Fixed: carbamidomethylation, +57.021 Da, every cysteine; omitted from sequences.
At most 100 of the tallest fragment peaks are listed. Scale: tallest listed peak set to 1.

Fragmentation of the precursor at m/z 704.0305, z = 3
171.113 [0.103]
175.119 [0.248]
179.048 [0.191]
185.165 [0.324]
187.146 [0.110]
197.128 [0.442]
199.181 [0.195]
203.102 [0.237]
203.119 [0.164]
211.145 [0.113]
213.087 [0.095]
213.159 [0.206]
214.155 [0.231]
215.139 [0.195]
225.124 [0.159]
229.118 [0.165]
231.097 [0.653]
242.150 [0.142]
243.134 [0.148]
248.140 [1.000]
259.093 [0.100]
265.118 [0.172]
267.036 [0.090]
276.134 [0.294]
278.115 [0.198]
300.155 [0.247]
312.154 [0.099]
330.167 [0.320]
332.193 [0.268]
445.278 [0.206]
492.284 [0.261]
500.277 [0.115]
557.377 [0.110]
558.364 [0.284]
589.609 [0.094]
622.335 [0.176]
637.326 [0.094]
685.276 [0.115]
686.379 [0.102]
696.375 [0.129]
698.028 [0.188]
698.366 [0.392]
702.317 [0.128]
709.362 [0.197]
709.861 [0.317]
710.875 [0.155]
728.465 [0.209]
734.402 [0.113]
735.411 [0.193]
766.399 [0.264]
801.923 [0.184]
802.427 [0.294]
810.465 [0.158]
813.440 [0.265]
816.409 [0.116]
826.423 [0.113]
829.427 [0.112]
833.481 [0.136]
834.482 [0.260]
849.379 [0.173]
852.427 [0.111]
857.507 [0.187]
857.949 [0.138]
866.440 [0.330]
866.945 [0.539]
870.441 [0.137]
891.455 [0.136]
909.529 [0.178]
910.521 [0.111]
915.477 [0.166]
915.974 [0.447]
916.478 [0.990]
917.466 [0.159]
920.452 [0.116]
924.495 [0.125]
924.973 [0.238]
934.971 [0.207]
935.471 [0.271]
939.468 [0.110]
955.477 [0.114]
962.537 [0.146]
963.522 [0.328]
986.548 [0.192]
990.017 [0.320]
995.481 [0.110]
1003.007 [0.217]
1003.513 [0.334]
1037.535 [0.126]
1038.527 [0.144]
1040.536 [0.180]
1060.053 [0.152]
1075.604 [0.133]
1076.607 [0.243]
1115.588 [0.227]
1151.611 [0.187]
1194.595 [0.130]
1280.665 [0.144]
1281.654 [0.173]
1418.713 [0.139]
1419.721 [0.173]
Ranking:
#1 QLEN(+0.98)SFFKEEEGIILGQK (prob. 0.75)
#2 Q(+0.98)LENSFFKEEEGIILGQK (prob. 0.10)
The fragments leave the site open.
Neutral mass: 2109.070 Da
Peak annotations for the leading candidate: 698.366 = prec-H2O(3+) 13C, 558.364 = y5, 935.471 = y16(2+) 13C, 332.193 = y3, 214.155 = a2, 1115.588 = y10, 728.465 = y7, 934.971 = y16(2+), 445.278 = y4, 986.548 = y9, 698.028 = prec-H2O(3+), 857.507 = y8, 849.379 = b7-H2O, 225.124 = b2-NH3, 242.150 = b2, 870.441 = y15(2+), 702.317 = b6-H2O, 995.481 = b8

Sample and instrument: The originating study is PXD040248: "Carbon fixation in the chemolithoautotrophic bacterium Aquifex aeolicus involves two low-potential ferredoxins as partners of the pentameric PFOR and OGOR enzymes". The biological material was derived from Aquifex aeolicus. Sample conditions: strain: VF5; material: cells; medium: SME mineral medium with H2/CO2 and thiosulfate; time: late exponential phase; extract: soluble fraction. Proteolysis: trypsin. The fragmentation method was HCD, and the measurements were made on Q Exactive.